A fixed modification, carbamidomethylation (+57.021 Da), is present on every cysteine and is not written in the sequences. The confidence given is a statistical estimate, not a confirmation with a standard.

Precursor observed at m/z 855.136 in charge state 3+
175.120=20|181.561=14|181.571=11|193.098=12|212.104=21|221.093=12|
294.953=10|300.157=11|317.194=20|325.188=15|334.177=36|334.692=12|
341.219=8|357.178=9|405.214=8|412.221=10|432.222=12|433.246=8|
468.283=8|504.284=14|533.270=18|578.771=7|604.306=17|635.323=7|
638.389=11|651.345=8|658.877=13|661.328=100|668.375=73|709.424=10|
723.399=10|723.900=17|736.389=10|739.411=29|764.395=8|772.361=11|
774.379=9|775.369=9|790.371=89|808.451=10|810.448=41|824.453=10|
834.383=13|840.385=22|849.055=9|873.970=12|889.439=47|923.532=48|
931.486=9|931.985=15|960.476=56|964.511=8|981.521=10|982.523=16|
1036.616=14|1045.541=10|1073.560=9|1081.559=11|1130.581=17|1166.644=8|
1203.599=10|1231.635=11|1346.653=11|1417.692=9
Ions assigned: y1 +R 175.120, y5 668.375, y5++ 334.692, y6 +A 739.411, y7 +A 810.448, y8 +L 923.532, y9 +I 1036.616, b8 889.439, b11 +SLN 1203.599, y5-NH3 651.345, b2-H2O 212.104, b3-H2O 325.188, b7-H2O 774.379, b7-NH3 775.369, internal NLI 341.219, internal PSLN 412.221
Sequences that fit: {"QTIYSQAPSLNPNLILAAPPK(+42.01)ER": "fairly high"}
PTMs: acetylation on K21 | Chemical formula: C115H187N31O35 | Monoisotopic mass: 2562.3806 Da | Explained intensity: 32% | Bonds covered: 8 of 22 | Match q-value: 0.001

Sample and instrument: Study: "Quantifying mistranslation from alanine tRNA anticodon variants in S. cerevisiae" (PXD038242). The sample originates from Saccharomyces cerevisiae. Conditions of this sample: material: cells; medium: medium lacking leucine and uracil. Digestion of the proteins employed trypsin. Mass spectrometer Orbitrap Eclipse, fragmentation HCD.